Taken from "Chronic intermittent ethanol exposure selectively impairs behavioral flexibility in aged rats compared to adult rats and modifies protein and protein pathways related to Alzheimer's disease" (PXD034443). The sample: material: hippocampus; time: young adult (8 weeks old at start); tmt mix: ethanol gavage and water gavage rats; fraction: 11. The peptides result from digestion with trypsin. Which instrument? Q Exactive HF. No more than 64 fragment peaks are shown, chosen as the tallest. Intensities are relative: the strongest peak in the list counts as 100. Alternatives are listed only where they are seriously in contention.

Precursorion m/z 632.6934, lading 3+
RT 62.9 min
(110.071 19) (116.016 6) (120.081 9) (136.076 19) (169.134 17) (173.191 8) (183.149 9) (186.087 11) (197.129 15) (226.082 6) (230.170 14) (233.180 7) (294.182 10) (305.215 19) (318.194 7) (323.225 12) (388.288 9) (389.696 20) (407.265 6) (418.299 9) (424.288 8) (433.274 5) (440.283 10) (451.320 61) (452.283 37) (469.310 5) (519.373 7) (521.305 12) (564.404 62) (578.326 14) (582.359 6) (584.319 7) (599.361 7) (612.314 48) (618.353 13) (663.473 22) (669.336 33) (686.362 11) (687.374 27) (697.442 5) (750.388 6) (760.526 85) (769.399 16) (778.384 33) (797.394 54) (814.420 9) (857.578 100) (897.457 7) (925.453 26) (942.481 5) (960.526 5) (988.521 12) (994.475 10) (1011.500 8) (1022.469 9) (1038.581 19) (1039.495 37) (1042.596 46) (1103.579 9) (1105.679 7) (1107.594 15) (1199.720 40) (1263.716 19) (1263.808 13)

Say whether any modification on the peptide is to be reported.
Yes - a TMTpro tag on the N-terminus, carbamidomethylation on C2 and a TMTpro tag on K11.

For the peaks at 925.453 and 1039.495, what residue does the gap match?
Subtraction gives 114.042, which matches the residue mass of asparagine (N) (114.043).

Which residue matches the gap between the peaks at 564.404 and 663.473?
A gap of 99.069 fits valine (V), residue mass 99.068.

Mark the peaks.
451.32 y_1 +K(tmtpro)
564.40 y_2 +I
663.47 y_3 +V
760.53 y_4 +P
857.58 y_5 +P
452.28 b_1 +(tmtpro)-F
612.31 b_2 +C(cam)
669.34 b_3 +G
797.39 b_4 +Q
925.45 b_5 +Q
1039.50 b_6 +N
1022.47 b_6-17
424.29 a_1
584.32 a_2
769.40 a_4
897.46 a_5
1011.50 a_6
169.13 internal PV-28
186.09 internal GQ
197.13 internal PV
294.18 internal PPV
407.27 internal PPVI
120.08 imm(F)
305.22 intact tag

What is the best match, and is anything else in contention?
#1 (tmtpro)-FC(cam)GQQNPPVIK(tmtpro) (prob. 99%)

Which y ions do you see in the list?
y1, y2, y3, y4 and y5.

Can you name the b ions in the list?
b1, b2, b3, b4, b5 and b6.

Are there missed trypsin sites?
Count: 0.